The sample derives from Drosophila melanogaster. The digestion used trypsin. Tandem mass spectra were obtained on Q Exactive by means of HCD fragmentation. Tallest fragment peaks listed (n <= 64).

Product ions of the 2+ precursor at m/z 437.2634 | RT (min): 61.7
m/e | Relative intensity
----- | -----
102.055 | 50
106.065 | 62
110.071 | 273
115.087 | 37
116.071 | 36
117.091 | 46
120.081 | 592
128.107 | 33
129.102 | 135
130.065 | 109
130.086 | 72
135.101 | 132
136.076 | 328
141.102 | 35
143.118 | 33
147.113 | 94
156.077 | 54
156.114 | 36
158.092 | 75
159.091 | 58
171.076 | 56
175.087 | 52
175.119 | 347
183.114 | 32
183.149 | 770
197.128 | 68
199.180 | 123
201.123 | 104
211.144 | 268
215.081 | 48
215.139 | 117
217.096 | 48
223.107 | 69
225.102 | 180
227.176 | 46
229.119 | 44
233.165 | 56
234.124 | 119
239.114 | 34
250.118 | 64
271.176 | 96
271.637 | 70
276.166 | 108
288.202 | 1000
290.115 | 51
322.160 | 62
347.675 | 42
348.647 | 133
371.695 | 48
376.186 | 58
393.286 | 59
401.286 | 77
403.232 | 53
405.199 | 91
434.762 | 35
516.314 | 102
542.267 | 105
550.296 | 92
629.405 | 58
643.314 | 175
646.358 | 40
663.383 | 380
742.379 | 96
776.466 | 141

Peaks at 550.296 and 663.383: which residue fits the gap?
Taking the difference yields 113.087, in agreement with leucine or isoleucine (L/I), residue mass 113.084.

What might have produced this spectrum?
PIIFDIR
Confidence in the match: 0.99

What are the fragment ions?
y1 = 175.119, y2 = 288.202, y3 = 403.232, y4 = 550.296, y5 = 663.383, y6 = 776.466, b2 = 211.144, y1-NH3 = 158.092, y2-NH3 = 271.176, y5-NH3 = 646.358, a2 = 183.149, int. II-CO = 199.180, int. DI-CO = 201.123, int. II = 227.176, int. DI = 229.119, int. IFD = 376.186, immonium F = 120.081

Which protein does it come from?
Prohibitin 1 (Phb1, P24156), residues 64 to 70.

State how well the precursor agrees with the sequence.
Referenced to the computed m/z of 437.2633, the error is +0.3 ppm.

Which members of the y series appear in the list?
y1, y2, y3, y4, y5 and y6.

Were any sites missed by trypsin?
None were missed.